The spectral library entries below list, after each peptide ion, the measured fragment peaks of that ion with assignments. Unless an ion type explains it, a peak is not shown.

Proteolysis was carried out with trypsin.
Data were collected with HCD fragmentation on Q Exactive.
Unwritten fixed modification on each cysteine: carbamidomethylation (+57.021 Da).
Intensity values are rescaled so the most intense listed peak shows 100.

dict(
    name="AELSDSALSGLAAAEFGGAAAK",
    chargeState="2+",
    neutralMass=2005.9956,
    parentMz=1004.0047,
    peak_list=[(120.081, 22, "F immonium"), (129.102, 10, "y1-H2O"), (200.139, 8, "y2-H2O"), (201.087, 40, "b2"), (201.124, 8, "y2-NH3"), (289.186, 10, "y3"), (314.171, 10, "b3"), (360.225, 7, "y4"), (417.244, 10, "y5"), (474.266, 26, "y6"), (516.230, 8, "b5"), (621.339, 40, "y7"), (656.288, 9, "b7-H2O"), (674.294, 31, "b7"), (750.375, 23, "y8"), (821.420, 36, "y9"), (892.454, 62, "y10"), (963.489, 67, "y11"), (1076.560, 23, "y12"), (1133.599, 59, "y13"), (1220.627, 100, "y14"), (1333.709, 43, "y15")]
)
Match probability: 0.99

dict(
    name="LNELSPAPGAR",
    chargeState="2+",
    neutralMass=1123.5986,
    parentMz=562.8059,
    peak_list=[(175.120, 20, "y1"), (228.134, 21, "b2"), (357.176, 24, "b3"), (400.230, 18, "y4"), (568.318, 100, "y6"), (655.346, 89, "y7"), (768.434, 22, "y8"), (897.467, 29, "y9")]
)
Match probability: 0.99

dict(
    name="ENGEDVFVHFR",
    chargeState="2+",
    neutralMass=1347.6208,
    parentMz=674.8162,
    peak_list=[(102.055, 17, "a1"), (175.120, 17, "y1"), (187.072, 8, "internal-GE"), (216.099, 27, "a2"), (226.082, 45, "b2-H2O"), (244.094, 43, "b2"), (302.099, 11, "internal-GED"), (322.188, 26, "y2"), (412.145, 7, "b4-H2O"), (442.220, 11, "y3-NH3"), (459.249, 57, "y3"), (460.243, 7, "y7 2+"), (527.178, 14, "b5-H2O"), (528.162, 10, "b5-NH3"), (553.274, 7, "y9 2+"), (558.319, 44, "y4"), (665.814, 8, "precursor-H2O 2+"), (705.385, 100, "y5"), (804.456, 31, "y6"), (890.396, 8, "b8"), (919.482, 54, "y7"), (1048.516, 10, "y8"), (1105.556, 46, "y9")]
)
Match probability: 0.99

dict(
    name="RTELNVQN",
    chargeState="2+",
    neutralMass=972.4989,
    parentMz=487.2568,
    peak_list=[(101.071, 14, "Q immonium"), (116.034, 2, "y1-NH3"), (133.061, 50, "y1"), (228.134, 8, "internal-LN"), (243.109, 20, "y2-H2O"), (244.092, 17, "y2-NH3"), (250.646, 1, "b4 2+"), (258.156, 2, "b2"), (261.119, 8, "y2"), (307.665, 4, "b5 2+"), (343.164, 2, "y3-NH3"), (357.201, 3, "b6 2+"), (387.199, 18, "b3"), (412.717, 2, "b7-NH3 2+"), (472.288, 3, "a4"), (500.282, 19, "b4"), (586.330, 7, "a5"), (597.299, 5, "b5-NH3"), (614.325, 100, "b5"), (685.398, 55, "a6"), (713.393, 33, "b6"), (813.456, 20, "a7"), (824.418, 3, "b7-NH3"), (841.451, 33, "b7")]
)
Match probability: 0.99